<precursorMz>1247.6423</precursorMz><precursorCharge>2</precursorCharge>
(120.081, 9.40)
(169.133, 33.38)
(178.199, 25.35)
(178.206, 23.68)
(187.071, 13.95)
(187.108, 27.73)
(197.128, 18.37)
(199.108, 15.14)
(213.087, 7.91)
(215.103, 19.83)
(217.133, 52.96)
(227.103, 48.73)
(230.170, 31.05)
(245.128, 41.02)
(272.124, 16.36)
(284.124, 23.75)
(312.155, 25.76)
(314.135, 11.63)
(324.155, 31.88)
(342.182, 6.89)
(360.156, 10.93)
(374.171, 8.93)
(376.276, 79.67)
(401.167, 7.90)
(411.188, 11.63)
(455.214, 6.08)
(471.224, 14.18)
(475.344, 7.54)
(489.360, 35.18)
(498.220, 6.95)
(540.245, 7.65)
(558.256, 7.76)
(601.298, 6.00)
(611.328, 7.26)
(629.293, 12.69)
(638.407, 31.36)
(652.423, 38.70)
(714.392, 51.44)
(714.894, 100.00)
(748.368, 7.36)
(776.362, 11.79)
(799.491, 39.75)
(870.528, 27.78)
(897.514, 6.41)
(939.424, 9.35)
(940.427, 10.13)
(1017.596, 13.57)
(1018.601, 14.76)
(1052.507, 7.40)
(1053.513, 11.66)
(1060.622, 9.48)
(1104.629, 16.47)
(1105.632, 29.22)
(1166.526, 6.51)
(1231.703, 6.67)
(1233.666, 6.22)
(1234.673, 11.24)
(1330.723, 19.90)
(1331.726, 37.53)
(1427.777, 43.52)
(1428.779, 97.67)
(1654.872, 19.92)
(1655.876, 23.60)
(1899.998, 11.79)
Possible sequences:
#1 DVGEPVPFPEPPESFAFYIK[TMT6plex] (99%)
PTMs: a TMT 6/10/11-plex tag on K20; Calculated monoisotopic mass: 2493.2671 Da; Share of listed intensity explained: 44%; Bond coverage: 14 of 19; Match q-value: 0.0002; From protein: Leucine-rich PPR motif-containing protein, mitochondrial (Lrpprc, Q6PB66); Residues: 1363-1382; Neutral mass: 2493.270 Da; Order not shown by the fragments: D1-V2, V6-E10
Interpreted peaks: immonium F at 120.08 | a2 at 187.11 | b2 at 215.10 | whole tag at 230.17 | b3 at 272.12 | int(GEP) at 284.12 | int(PES) at 314.14 | int(PEP) at 324.16 | int(PFP) at 342.18 | int(FPE) at 374.17 | y1 at 376.28 | b4 at 401.17 | int(PPES) at 411.19 | int(PFPE) at 471.22 | y2 at 489.36 | b5 at 498.22 | int(PPESF) at 558.26 | int(PPESFA) at 629.29 | y3 at 652.42 | y10 2+ at 714.39 | y4 at 799.49 | y5 at 870.53 | y6 at 1017.60 | y6 iso1 at 1018.60 | y7 at 1104.63 | y8 at 1233.67 | y9 at 1330.72 | y10 at 1427.78

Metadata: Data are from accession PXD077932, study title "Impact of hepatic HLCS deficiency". This one is from Mus musculus. Experimental condition: run type: fraction series; material: liver; genotype: Hlcs floxed; time: 24 h fasted; tmt mix: eGFP-injected control and iCre-injected Hlcs liver knockout; fraction: 1. Protease used: trypsin. Precursors were fragmented using HCD; instrument: Orbitrap Fusion Lumos.